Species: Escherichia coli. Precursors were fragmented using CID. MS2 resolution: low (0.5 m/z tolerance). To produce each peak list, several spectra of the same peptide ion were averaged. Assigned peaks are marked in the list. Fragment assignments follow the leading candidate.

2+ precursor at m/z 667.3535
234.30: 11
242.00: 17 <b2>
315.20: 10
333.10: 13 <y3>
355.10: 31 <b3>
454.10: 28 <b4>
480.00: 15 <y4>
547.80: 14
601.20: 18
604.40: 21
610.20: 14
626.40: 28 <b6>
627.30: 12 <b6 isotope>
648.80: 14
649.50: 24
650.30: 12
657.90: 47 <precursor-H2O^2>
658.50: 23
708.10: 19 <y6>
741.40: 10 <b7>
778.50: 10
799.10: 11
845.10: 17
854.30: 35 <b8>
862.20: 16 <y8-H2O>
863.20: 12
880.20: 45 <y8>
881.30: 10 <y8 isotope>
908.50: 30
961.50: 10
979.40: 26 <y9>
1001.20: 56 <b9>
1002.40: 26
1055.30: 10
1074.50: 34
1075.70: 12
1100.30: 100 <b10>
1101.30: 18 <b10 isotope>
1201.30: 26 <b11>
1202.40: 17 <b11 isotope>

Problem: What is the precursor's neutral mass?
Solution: The expression (m/z − 1.00728) × 2 evaluates to 1332.692 Da.

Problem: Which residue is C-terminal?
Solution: Asparagine, written N.

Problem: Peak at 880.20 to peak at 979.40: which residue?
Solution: The residue matching the gap of 99.20 is valine (V), residue mass 99.07.

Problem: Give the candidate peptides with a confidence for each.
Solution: IQLVGDDLFVTN
Assignment confidence: near certain, 99%
Also possible: nothing close

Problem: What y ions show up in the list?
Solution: y3, y4, y6, y8 and y9.

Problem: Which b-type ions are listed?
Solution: b2, b3, b4, b6, b7, b8, b9, b10 and b11.